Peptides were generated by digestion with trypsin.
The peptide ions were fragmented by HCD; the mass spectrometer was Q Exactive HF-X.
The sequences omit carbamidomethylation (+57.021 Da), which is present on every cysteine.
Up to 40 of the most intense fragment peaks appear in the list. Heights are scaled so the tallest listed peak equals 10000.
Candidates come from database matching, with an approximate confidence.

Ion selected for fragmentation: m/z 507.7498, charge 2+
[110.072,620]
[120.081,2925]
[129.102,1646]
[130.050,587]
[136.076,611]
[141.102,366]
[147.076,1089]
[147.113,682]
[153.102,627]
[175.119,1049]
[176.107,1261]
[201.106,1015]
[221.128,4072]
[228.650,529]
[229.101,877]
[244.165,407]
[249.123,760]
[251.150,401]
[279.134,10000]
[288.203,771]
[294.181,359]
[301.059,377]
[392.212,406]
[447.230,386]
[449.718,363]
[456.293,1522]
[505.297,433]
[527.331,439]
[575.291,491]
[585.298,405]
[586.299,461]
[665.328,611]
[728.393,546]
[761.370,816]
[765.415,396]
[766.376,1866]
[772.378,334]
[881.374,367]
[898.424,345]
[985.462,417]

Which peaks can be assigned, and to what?
147.11 (y1 +K) | 392.21 (y4 +TGS) | 505.30 (y5 +L) | 665.33 (y6 +C) | 766.38 (y7 +T) | 249.12 (b2 +TF) | 129.10 (y1-H2O) | 221.13 (a2) | 120.08 (Imm-F)

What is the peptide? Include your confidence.
  TFTCLTGSK: secure
Likely also present: FTSTVSHWQASNR, 3+, precursor 507.58. Ions: 175.12 (y1) | 447.23 (y4) | 575.29 (y5) | 761.37 (y6) | 898.42 (y7) | 985.46 (y8)